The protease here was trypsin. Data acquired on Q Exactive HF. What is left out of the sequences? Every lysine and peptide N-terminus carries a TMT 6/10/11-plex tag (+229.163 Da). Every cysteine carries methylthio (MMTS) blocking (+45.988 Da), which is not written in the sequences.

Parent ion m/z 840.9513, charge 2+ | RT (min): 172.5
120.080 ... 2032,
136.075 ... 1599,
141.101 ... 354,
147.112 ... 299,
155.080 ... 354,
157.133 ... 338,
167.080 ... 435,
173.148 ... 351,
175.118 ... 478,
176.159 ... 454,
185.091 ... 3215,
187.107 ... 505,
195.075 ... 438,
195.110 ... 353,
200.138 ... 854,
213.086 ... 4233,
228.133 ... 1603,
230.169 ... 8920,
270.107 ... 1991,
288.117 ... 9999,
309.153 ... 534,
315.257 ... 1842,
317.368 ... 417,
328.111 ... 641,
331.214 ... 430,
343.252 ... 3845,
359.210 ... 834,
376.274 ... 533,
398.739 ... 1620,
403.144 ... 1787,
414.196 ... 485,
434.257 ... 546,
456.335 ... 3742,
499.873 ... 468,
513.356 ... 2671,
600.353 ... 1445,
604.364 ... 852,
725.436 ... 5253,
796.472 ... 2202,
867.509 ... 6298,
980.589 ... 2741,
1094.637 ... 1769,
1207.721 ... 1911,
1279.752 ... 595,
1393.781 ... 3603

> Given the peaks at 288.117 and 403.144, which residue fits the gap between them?
A difference of 115.027 is observed; it matches aspartate (D), residue mass 115.027.

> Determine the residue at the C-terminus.
The residue is glycine (G).

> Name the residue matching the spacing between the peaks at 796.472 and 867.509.
Between the peaks lies a gap of 71.037, matching alanine (A), for which the residue mass is 71.037.

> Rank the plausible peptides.
LLGPDAAINLADPDG (firm, 99%)

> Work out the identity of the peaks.
288.117 y3
403.144 y4
343.252 b1
456.335 b2
513.356 b3
725.436 b5
796.472 b6
867.509 b7
980.589 b8
1094.637 b9
1207.721 b10
1393.781 b12
270.107 y3-H2O
315.257 a1
155.080 internal GP
185.091 internal PD-CO
200.138 internal IN-CO
213.086 internal PD
228.133 internal IN
328.111 internal DPD
414.196 internal NLAD
230.169 cleaved tag

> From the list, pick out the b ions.
b1, b2, b3, b5, b6, b7, b8, b9, b10 and b12.

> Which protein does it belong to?
Dynactin subunit 2 (Dctn2, Q99KJ8, Mus musculus), residues 157 to 171 (other genes whose proteins hold it: 1).

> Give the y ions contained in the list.
y3 and y4.

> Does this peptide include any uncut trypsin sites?
Zero.